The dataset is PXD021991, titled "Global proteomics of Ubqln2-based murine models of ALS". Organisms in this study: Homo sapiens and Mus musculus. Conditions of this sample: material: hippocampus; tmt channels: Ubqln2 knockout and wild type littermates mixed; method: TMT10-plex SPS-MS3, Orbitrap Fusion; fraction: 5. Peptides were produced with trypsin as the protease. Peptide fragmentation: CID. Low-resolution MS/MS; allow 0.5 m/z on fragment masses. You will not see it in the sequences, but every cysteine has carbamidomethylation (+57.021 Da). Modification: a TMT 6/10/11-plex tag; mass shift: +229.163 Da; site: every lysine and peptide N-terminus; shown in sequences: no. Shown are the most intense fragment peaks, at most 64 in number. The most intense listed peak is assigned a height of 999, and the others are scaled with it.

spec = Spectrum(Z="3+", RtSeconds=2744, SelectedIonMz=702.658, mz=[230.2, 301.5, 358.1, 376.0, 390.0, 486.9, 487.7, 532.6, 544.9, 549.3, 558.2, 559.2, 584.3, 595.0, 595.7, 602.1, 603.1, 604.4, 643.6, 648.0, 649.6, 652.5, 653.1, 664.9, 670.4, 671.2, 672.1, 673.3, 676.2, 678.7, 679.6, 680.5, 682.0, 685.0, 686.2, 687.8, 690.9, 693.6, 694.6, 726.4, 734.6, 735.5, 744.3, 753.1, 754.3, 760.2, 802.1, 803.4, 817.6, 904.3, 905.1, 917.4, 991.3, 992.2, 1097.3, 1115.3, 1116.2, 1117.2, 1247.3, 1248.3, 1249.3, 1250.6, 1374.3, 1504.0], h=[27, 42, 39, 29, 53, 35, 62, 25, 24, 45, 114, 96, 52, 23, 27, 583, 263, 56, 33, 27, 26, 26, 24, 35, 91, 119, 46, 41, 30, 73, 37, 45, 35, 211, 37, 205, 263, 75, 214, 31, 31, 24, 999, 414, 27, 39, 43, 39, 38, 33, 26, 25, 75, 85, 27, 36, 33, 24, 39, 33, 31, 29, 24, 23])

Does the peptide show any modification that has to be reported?
Modifications to report: none.

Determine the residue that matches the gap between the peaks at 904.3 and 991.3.
The residue matching the gap of 87.0 is serine (S), residue mass 87.0.

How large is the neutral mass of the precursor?
2104.952 Da, the result of (m/z minus 1.00728) times 3.

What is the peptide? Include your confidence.
#1 CPGSEGSSPTDSIPGEGSR 0.99

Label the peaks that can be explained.
602.1 (y6+), 301.5 (y6++), 358.1 (y7++), 917.4 (y9+), 1115.3 (y11+), 558.2 (y11++), 390.0 (b1+), 760.2 (b5+), 904.3 (b7+), 991.3 (b8+), 753.1 (b13++), 643.6 (b11-H2O++), 744.3 (b13-H2O++ or b13-NH3++), 603.1 (y6+ M+1)

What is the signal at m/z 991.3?
m/z: 991.3 | Ion: b8+ | Description: the first 8 residues (CPGSEGSS), charge 1+

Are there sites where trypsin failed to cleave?
No.

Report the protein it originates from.
SURP and G-patch domain-containing protein 2 (Sugp2, Q8CH09, Mus musculus), residues 897 to 915.

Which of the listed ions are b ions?
b1, b5, b7, b8 and b13.